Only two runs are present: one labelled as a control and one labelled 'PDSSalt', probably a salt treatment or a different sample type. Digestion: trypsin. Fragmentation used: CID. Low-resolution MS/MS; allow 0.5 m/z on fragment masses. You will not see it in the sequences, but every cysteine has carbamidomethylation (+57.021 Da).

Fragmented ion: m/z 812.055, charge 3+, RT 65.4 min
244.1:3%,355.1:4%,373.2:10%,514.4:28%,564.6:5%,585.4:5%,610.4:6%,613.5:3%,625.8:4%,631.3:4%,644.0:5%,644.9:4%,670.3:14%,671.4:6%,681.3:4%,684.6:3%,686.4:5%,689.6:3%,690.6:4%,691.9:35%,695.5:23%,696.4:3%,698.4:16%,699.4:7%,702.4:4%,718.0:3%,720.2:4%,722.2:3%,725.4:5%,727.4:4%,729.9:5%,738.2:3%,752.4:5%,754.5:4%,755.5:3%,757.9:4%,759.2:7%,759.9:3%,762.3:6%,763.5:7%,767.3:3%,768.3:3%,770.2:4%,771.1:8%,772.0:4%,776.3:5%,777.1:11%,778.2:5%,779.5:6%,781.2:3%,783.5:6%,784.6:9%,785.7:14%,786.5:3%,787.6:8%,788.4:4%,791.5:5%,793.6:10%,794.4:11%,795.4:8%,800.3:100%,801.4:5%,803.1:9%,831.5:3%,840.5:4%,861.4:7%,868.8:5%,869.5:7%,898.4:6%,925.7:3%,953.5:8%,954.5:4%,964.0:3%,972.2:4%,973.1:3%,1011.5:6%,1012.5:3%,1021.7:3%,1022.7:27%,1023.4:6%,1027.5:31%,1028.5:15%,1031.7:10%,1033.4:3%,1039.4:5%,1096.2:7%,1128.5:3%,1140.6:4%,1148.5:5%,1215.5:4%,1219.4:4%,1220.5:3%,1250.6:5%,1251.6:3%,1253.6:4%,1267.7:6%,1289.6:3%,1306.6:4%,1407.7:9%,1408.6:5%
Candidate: LDQLDIYDGDASTPVEETVEPK
Confidence in the match: secure
Mods: none | Elemental formula: C105H164N24O42 | Explained intensity: 33% | Backbone bonds with an ion: 12 of 21 | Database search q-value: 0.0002 | Observed mass: 2433.143 Da | Residues whose order the peaks leave open: L1-D5, A11-S12, P14-V15, E17-V19, P21-K22
Ion assignments:
- y9, 1027.5
- y9^2, 514.4
- b19-H2O^2, 1022.7
- b13-H2O^2, 695.5
- b6, 698.4
- y9+i, 1028.5
- b15-H2O^2, 793.6
- y3, 373.2
- b19^2, 1031.7
- b13, 1407.7
- y15^2, 787.6
- b7, 861.4
- b6+i, 699.4
- b10, 1148.5
- b13+i, 1408.6
- y14^2, 729.9
- b5, 585.4
- b6-NH3, 681.3
- y6, 702.4
- b12, 1306.6
- y7, 831.5
- y10, 1128.5
- b9, 1033.4
- y2, 244.1